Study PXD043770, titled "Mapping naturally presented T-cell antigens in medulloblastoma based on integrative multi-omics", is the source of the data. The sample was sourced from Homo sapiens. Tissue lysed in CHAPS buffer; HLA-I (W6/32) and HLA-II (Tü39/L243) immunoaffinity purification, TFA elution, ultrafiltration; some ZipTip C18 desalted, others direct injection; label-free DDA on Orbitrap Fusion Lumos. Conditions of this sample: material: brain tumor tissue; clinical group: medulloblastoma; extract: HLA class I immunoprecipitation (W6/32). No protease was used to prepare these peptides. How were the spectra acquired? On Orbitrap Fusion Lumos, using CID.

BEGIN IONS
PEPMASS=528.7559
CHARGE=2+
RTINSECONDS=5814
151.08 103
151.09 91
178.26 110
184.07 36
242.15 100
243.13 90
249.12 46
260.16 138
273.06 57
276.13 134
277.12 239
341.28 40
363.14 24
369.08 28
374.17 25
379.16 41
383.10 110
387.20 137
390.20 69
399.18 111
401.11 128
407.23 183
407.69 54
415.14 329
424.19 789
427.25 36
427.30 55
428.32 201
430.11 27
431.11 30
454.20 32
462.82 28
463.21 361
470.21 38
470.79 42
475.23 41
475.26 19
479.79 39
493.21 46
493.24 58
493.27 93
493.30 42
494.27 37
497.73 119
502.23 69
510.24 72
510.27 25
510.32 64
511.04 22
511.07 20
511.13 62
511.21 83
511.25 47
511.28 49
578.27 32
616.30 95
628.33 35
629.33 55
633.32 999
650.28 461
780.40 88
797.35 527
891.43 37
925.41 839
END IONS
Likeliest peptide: FEFPEFQL (prob. 99%)
Elemental formula: C53H69N9O14; Calculated monoisotopic mass: 1055.4964 Da; Intensity explained: 60%; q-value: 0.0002; Organism: Homo sapiens; Observed mass: 1055.497 Da; Stretches of unproven order: F1-E2, P4-E5
Ion assignments: 633.32: y5; 925.41: b7; 424.19: b3; 797.35: b6; 650.28: b5; 277.12: b2; 407.23: y3; 260.16: y2; 276.13: internal-FQ; 242.15: y2-H2O; 616.30: y5-NH3; 243.13: y2-NH3; 780.40: y6; 390.20: y3-NH3; 502.23: internal-PEFQ; 249.12: a2; 891.43: y7-H2O; 374.17: internal-EFP